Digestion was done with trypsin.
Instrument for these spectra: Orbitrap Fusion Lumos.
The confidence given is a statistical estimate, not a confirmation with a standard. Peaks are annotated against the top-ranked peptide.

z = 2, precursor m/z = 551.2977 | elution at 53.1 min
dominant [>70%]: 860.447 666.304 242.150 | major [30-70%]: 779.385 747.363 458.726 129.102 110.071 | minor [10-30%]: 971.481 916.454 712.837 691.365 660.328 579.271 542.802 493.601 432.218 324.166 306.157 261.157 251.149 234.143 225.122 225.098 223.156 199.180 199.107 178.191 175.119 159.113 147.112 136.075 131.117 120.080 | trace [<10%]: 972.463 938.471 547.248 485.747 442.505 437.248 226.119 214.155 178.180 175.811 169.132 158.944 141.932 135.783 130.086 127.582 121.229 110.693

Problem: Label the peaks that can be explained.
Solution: 175.119 y1 +R, 432.218 y3 +QE, 547.248 y4 +D, 660.328 y5 +L, 747.363 y6 +S, 860.447 y7 +I, 242.150 b2 +LQ, 971.481 y8-NH3, 485.747 y8-H2O^2+, 225.122 b2-NH3, 214.155 a2

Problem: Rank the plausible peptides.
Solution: LQISLDQER - 99%

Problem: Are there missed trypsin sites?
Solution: Missed sites: 0.

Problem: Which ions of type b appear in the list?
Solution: b2.

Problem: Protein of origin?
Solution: Cytoplasmic dynein 2 heavy chain 1 (DYNC2H1, Q8NCM8), residues 3481 to 3489.